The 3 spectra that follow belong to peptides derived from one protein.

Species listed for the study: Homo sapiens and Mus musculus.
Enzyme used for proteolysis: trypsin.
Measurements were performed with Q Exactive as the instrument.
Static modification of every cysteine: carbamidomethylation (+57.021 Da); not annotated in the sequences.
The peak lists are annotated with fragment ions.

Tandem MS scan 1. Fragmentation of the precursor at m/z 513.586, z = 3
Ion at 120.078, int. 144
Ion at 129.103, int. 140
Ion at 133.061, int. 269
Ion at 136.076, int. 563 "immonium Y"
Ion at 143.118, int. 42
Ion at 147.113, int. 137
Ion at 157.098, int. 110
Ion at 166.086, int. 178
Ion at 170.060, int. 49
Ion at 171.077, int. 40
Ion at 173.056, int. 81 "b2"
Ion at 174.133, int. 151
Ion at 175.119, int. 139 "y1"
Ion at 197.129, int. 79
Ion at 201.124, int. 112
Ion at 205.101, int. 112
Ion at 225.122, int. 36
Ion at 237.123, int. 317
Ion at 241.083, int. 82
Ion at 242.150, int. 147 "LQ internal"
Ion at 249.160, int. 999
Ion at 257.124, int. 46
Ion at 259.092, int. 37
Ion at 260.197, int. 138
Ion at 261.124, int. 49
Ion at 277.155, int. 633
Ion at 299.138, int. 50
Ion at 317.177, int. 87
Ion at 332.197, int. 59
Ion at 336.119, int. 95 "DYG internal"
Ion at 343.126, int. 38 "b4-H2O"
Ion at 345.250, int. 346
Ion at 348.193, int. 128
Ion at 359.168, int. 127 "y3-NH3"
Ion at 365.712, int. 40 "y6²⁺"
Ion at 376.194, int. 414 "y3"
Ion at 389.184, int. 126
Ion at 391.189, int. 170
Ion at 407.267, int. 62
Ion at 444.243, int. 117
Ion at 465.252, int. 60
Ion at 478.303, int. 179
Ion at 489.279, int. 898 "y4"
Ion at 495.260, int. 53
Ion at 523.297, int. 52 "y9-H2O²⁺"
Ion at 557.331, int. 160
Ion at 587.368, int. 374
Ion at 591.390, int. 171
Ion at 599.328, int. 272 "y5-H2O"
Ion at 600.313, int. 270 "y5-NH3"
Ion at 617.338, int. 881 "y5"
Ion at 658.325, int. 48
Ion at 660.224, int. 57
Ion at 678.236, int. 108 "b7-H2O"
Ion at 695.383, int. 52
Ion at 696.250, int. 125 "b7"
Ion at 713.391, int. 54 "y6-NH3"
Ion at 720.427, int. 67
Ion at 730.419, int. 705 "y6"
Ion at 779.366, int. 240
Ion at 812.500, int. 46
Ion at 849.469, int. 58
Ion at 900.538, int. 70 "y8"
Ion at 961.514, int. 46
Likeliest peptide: DGSTDYGILQINSR
Assignment confidence: 0.99
Alternative assignments: none

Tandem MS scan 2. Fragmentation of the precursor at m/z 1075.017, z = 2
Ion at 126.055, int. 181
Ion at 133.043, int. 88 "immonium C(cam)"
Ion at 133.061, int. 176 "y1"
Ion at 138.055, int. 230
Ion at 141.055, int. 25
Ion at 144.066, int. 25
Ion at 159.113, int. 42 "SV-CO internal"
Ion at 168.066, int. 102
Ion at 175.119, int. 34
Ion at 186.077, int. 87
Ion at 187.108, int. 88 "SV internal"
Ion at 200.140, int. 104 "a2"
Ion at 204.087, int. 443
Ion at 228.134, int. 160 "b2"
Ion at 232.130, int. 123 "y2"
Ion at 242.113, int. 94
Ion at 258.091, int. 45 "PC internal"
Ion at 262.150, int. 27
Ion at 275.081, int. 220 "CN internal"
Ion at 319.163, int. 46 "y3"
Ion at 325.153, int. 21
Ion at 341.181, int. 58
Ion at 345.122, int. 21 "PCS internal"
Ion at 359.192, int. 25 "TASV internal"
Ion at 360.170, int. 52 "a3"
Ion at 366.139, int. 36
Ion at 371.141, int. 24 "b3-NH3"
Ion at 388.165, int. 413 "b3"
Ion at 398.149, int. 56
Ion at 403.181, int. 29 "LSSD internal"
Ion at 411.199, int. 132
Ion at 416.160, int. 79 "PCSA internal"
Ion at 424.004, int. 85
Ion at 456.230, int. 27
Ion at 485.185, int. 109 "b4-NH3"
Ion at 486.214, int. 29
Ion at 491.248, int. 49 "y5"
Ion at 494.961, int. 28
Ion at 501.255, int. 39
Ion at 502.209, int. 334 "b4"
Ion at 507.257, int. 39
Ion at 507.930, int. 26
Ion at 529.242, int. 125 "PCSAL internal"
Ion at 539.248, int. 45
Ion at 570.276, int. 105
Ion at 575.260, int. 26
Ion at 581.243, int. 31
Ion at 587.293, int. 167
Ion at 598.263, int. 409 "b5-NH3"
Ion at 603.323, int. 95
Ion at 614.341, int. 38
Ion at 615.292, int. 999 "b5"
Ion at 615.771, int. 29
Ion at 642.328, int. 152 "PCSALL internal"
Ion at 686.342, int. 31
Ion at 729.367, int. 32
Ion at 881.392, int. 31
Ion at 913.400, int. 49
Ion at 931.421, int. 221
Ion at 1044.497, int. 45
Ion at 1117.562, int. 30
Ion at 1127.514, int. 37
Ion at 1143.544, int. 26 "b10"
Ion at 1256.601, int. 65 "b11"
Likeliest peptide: NLCNIPCSALLSSDITASVN
Assignment confidence: 0.99
Alternative assignments: none

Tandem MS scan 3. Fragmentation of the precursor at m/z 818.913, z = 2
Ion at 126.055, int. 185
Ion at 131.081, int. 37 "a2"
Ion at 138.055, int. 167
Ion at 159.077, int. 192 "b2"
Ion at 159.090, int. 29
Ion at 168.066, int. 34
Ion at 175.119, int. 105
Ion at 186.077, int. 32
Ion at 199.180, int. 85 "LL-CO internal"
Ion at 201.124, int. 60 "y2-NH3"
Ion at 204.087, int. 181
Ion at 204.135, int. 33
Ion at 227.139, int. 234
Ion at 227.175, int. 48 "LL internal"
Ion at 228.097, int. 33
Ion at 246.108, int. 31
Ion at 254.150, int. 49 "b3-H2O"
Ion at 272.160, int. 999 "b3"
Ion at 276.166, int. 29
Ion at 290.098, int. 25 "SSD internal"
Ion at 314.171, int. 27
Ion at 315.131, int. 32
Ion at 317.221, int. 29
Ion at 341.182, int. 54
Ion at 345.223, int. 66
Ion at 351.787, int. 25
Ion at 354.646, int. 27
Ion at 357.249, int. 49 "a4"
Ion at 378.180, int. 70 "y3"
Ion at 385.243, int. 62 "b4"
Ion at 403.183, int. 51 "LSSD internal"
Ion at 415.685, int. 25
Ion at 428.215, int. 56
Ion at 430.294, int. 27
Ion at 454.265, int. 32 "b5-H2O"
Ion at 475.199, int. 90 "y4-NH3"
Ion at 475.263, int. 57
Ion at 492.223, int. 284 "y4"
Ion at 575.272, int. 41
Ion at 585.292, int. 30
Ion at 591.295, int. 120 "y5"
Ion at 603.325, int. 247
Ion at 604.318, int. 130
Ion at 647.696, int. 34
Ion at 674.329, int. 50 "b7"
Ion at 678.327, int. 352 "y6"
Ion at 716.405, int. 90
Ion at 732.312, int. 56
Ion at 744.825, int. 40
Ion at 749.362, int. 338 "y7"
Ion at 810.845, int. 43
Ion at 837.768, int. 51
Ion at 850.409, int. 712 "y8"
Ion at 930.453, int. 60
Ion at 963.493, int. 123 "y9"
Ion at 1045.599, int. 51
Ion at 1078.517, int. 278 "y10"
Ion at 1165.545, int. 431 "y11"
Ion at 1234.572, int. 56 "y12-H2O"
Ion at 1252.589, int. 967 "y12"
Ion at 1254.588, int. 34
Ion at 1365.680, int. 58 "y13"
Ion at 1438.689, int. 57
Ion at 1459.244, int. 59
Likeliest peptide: SALLSSDITASVNCAK
Assignment confidence: 0.99
Alternative assignments: none

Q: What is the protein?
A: Lysozyme C (LYZ, P00698, Gallus gallus).

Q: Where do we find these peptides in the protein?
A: DGSTDYGILQINSR (66-79), NLCNIPCSALLSSDITASVN (92-111), SALLSSDITASVNCAK (99-114).

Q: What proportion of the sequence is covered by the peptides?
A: Residues covered: 37; residues in the protein: 147; coverage: 25%.